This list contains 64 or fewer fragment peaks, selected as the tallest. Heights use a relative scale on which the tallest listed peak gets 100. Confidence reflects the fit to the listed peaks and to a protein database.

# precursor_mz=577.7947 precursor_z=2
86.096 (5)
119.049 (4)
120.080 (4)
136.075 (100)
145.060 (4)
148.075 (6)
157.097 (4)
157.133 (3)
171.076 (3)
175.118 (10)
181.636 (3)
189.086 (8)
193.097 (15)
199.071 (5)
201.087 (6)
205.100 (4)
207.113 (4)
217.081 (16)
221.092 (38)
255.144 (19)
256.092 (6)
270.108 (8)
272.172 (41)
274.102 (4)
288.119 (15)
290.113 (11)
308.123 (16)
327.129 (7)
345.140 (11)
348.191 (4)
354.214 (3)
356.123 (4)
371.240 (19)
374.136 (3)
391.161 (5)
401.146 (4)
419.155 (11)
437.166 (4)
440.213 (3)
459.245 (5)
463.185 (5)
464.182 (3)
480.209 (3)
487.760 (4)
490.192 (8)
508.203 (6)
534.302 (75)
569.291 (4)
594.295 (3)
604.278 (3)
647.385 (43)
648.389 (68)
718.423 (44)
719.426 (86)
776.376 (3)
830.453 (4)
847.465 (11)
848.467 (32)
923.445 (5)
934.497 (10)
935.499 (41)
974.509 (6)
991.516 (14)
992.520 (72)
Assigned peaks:
mz,ion
86.10,L/I immonium
136.08,Y immonium
145.06,internal GS
175.12,y1
189.09,internal SE-CO
193.10,a2
199.07,internal SE-H2O
201.09,internal EA
217.08,internal SE
221.09,b2
255.14,y2-NH3
256.09,internal GSE-H2O
270.11,internal SEA-H2O
272.17,y2
274.10,internal GSE
288.12,internal SEA
290.11,b3-H2O
308.12,b3
345.14,internal GSEA
348.19,internal AIY
354.21,y3-NH3
371.24,y3
419.16,b4-H2O
437.17,b4
480.21,a5
490.19,b5-H2O
508.20,b5
534.30,y4
647.39,y5
718.42,y6
847.47,y7
934.50,y8
991.52,y9
Potential peptides: {"YGSEAIYVPR": "99%"}
Molecular formula: C53H79N13O16 | Theoretical neutral mass: 1153.5768 Da | Precursor error: -1.7 ppm | Explained intensity: 60% | Cleavages seen: 9 of 9 | Measured neutral mass: 1153.575 Da | Order not shown by the fragments: none

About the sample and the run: Taxon: Arabidopsis thaliana. Sample conditions: genotype: DCS2 overexpression (YFP tag); treatment: immunoprecipitation bait DCS2 (YFP tag). Proteolysis was carried out with trypsin. Recorded with HCD fragmentation (instrument: Orbitrap Fusion).